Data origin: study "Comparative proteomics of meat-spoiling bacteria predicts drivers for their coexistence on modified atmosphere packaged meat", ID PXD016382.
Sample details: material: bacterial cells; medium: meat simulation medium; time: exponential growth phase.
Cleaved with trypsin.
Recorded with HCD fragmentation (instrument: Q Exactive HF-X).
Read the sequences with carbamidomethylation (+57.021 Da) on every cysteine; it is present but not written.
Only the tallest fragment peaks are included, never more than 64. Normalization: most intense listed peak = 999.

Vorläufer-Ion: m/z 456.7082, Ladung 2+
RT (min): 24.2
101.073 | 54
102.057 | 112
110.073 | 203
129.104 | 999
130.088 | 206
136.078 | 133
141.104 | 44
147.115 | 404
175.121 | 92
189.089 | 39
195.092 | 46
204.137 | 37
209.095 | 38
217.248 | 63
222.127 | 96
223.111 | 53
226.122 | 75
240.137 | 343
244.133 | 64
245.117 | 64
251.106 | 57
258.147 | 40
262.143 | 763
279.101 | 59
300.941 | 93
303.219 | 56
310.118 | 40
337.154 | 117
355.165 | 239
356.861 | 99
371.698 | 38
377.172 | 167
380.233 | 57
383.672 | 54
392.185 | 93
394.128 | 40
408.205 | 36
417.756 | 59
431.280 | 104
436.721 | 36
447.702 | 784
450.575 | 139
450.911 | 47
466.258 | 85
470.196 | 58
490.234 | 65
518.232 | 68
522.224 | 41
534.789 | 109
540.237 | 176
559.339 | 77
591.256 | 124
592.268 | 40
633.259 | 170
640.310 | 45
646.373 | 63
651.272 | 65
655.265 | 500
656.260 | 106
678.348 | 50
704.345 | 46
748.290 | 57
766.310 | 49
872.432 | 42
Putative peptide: EKDYDDK (prob. 99%)
Elemental formula: C38H57N9O17; Error: +16.0 ppm; Matched intensity: 68%; Bond coverage: 6 of 6; From protein: Extracellular electron transfer flavoprotein PplA (pplA, A0AAW9K6Z1); Location: 73-79; Observed mass: 911.402 Da; Specificity: one end was not made by the enzyme; Residues the ladder does not order: none
Matched peaks: 147.115: y1 | 262.143: y2 | 377.172: y3 | 540.237: y4 | 655.265: y5 | 392.185: y6++ | 258.147: b2 | 651.272: b5 | 129.104: y1-H2O | 130.088: y1-NH3 | 244.133: y2-H2O | 245.117: y2-NH3 | 522.224: y4-H2O | 383.672: y6-NH3++ | 240.137: b2-H2O | 355.165: b3-H2O | 518.232: b4-H2O | 633.259: b5-H2O | 748.290: b6-H2O | 102.057: a1 | 447.702: parent-H2O++ | 251.106: internal-DY-CO | 279.101: internal-DY | 394.128: internal-DYD | 136.078: imm. Y